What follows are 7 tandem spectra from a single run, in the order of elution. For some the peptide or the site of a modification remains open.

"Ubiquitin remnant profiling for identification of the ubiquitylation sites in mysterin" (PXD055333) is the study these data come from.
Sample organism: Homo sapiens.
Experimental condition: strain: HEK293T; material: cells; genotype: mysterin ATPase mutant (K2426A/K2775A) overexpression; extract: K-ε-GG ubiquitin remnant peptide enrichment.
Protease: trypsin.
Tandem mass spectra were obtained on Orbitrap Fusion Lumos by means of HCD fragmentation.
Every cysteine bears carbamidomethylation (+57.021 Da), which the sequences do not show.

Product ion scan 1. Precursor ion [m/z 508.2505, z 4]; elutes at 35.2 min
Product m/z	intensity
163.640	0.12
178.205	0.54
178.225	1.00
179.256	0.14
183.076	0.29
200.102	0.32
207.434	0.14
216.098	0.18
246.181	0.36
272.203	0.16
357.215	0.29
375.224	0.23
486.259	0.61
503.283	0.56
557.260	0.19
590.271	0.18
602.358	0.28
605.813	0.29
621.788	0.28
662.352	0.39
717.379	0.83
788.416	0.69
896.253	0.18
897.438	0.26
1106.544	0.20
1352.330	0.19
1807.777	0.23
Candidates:
#1 NEK(gg)EQKNQEADVQEVK (possible)
#2 NEKEQK(gg)NQEADVQEVK (possible)
Interpreted peaks for the leading candidate: 246.181 y2 +VK; 375.224 y3 +E; 503.283 y4 +Q; 717.379 y6 +DV; 788.416 y7 +A; 621.788 b9²⁺; 357.215 y3-H2O; 486.259 y4-NH3; 216.098 a2

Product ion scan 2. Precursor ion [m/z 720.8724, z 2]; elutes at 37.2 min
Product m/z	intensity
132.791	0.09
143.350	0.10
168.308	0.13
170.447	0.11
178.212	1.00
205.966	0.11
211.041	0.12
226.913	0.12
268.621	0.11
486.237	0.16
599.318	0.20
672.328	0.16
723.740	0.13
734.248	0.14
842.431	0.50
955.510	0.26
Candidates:
#1 NEK(gg)IAVHCTVR (probable)
Modified residues: a diglycine remnant of ubiquitin on K3
Theoretical neutral mass: 1439.7303 Da
Order taken from the database: N1-K3, A5-V6, H7-R11
Interpreted peaks: 672.328 y5; 842.431 y7 +AV; 955.510 y8 +I; 486.237 b3 +NEK(gg); 599.318 b4 +I

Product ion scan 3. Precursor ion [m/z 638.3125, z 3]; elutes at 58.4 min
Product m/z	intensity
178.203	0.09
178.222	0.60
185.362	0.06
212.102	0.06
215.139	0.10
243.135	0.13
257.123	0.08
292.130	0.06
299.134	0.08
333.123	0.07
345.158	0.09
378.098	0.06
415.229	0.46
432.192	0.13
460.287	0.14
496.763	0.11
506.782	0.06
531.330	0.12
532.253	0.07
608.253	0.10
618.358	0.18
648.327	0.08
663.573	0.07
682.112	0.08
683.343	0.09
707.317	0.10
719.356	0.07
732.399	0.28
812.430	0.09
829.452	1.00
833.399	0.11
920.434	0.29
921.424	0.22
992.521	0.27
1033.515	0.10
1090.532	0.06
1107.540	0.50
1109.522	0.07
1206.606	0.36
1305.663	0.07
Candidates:
#1 AGFSGGMVVDYPNSAK(gg)AK (confident)
Modified residues: a diglycine remnant of ubiquitin on K16
Theoretical neutral mass: 1911.9149 Da
Order taken from the database: A1-M7, K16-K18
Interpreted peaks: 460.287 y3 +K(gg)AK; 531.330 y4 +A; 618.358 y5 +S; 732.399 y6 +N; 829.452 y7 +P; 415.229 y7²⁺; 992.521 y8 +Y; 496.763 y8²⁺; 1107.540 y9 +D; 1206.606 y10 +V; 1305.663 y11 +V; 608.253 b7; 707.317 b8 +V; 921.424 b10 +VD; 812.430 y7-NH3; 1090.532 y9-NH3; 345.158 b4-H2O; 212.102 int PN; 292.130 int GFS; 299.134 int PNS; 333.123 int SGGM; 683.343 int PNSAK(gg)A

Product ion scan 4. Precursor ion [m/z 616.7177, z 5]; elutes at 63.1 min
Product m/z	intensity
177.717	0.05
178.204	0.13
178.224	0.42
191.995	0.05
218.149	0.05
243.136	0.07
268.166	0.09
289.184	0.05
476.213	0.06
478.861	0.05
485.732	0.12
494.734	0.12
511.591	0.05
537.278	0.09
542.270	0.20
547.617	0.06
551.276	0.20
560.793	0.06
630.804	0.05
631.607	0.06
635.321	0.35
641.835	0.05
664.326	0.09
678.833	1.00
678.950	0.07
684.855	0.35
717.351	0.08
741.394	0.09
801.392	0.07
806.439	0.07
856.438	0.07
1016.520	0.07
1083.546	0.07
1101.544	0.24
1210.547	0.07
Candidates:
#1 HALDAHQQSIPAVLEIPSK(gg)EHPYDAAK (probable)
Modified residues: a diglycine remnant of ubiquitin on K19
Theoretical neutral mass: 3078.5523 Da
Order taken from the database: H1-S9, P11-A12, E15-I16, P17-E20, P22-D24, A26-K27
Interpreted peaks: 218.149 y2 +AK; 289.184 y3 +A; 664.326 y6 +PYD; 801.392 y7 +H; 678.833 y11²⁺; 856.438 y14²⁺ +LEI; 494.734 b9²⁺; 1101.544 b10 +I; 551.276 b10²⁺; 635.321 b12²⁺ +PA; 684.855 b13²⁺ +V; 741.394 b14²⁺ +L; 485.732 b9-H2O²⁺; 1083.546 b10-H2O; 542.270 b10-H2O²⁺; 243.136 int LE; 268.166 int PAV

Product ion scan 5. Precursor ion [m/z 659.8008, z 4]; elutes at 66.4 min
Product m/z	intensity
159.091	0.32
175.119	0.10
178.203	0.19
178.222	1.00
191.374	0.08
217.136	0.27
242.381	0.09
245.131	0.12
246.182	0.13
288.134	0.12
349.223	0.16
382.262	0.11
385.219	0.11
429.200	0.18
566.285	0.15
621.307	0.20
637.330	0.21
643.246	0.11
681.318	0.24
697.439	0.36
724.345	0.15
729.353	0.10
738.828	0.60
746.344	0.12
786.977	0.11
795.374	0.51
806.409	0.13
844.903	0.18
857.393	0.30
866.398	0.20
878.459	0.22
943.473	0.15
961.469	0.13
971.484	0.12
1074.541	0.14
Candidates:
#1 WTEECK(gg)VLDAESMHDCVSVVK (probable)
Modified residues: a diglycine remnant of ubiquitin on K6
Theoretical neutral mass: 2635.1717 Da
Order taken from the database: W1-T2, E3-K6, A10-M13, D15-V19, V20-K21
Interpreted peaks: 246.182 y2 +VK; 806.409 y7; 943.473 y8 +H; 681.318 y12²⁺; 738.828 y13²⁺ +D; 795.374 y14²⁺ +L; 844.903 y15²⁺ +V; 288.134 b2 +WT; 429.200 int LDAE; 159.091 Imm-W

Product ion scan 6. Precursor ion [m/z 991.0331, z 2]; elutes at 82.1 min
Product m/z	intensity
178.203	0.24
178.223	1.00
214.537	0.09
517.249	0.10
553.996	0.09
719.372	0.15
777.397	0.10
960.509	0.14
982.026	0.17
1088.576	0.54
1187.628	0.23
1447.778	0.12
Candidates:
#1 QK(gg)YFLVGAGAIGCELLK (probable)
Modified residues: a diglycine remnant of ubiquitin on K2
Theoretical neutral mass: 1980.0503 Da
Order taken from the database: Q1-Y3, F4-L5, G7-A8, G9-I11, G12-K17
Interpreted peaks: 719.372 y6; 960.509 y9 +GAI; 1088.576 y11 +GA; 1187.628 y12 +V; 1447.778 y14 +FL; 517.249 b3-NH3; 777.397 b5-NH3; 982.026 p-H2O²⁺

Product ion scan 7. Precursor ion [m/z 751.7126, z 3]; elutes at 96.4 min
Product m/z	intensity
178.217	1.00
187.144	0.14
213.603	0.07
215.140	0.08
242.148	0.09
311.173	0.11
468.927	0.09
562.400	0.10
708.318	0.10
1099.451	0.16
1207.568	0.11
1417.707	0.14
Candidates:
#1 LTITALGEK(gg)LNDYWNEMK (possible)
Interpreted peaks: 1099.451 y8; 215.140 b2 +LT; 187.144 a2